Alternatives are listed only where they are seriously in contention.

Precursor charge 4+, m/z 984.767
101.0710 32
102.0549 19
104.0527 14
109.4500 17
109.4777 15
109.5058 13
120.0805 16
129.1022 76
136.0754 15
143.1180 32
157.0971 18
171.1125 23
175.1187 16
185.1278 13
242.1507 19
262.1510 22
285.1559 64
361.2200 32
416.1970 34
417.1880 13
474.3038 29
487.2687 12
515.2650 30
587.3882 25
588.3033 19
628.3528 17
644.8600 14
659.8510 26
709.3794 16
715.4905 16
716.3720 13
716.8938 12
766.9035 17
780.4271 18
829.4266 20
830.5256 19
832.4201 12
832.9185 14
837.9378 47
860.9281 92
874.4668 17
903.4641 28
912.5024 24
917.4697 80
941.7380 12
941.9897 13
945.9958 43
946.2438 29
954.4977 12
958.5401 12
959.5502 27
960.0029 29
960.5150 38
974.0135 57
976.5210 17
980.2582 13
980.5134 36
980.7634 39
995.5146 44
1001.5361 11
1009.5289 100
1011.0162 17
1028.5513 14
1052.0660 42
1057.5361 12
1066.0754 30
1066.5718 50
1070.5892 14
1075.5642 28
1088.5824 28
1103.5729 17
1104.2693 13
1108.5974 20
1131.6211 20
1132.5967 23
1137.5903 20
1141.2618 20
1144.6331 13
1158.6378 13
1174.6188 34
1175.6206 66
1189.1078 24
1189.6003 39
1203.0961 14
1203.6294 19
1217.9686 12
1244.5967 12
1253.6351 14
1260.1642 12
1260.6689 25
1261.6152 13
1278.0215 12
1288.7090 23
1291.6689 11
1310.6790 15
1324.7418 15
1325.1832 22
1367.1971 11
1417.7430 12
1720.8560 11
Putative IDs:
* GVQMVLQRYKDLQDMIAILGMDELSEEDKLIVSR (prob. 0.99)
Formula: C170H287N45O55S3; Explained intensity: 75%; Bonds covered: 30 of 33; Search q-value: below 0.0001; Taxon: Akkermansia muciniphila; Precursor neutral mass: 3935.039 Da; Order taken from the database: G1-V2, Q7-R8, L12-Q13
Assigned peaks:
ion	m/z
y18(2+)	1009.5289
y15(2+)	860.9281
y16(2+)	917.4697
a2	129.1022
y10	1175.6206
b3	285.1559
y17(2+)	974.0135
y19(2+)+i	1066.5718
b14(2+)	837.9378
b17(2+)	995.5146
b18(2+)	1052.0660
precursor-NH3(4+)+i	980.7634
y21(2+)+i	1189.6003
precursor-NH3(4+)	980.5134
b4	416.1970
Imm-Q	101.0710
y3	361.2200
LG-CO internal	143.1180
y19(2+)	1066.0754
b5	515.2650
y4	474.3038
b16(2+)	960.0029
b15(2+)	903.4641
y9	1088.5824
b9	1075.5642
y8	959.5502
b11(2+)	659.8510
y5	587.3882
y32(3+)	1260.6689
b8	912.5024
y21(2+)	1189.1078
y11	1288.7090
LG internal	171.1125
y2	262.1510
b14-NH3(2+)	829.4266
b19(2+)	1108.5974
y29(3+)	1141.2618
y7	830.5256
Imm-E	102.0549
LQ internal	242.1507
b13(2+)	780.4271
b2	157.0971
y13(2+)	766.9035
y28(3+)	1103.5729
b6	628.3528
y12(2+)	709.3794
y1	175.1187
y6	715.4905
Imm-Y	136.0754
y14(2+)+i	832.9185
y11(2+)	644.8600
Imm-M	104.0527
y9-H2O	1070.5892
IA internal	185.1278
precursor-H2O(4+)	980.2582
y31(3+)	1217.9686
b22(2+)	1260.1642
y19-NH3(2+)	1057.5361
y25(3+)	954.4977
y22-NH3(2+)	1244.5967
y12	1417.7430
y14(2+)	832.4201
a5	487.2687
y15	1720.8560
y24(2+)	1367.1971

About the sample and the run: Organism: Akkermansia muciniphila ATCC BAA-835. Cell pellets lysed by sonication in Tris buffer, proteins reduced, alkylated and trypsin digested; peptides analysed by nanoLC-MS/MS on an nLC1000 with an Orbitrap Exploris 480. Conditions of this sample: strain: MucT (ATCC BAA-835); material: cells; medium: basal medium; treatment: vehicle control; time: 12 h. Proteins were digested with trypsin. How were the spectra acquired? On Orbitrap Exploris 480, using HCD.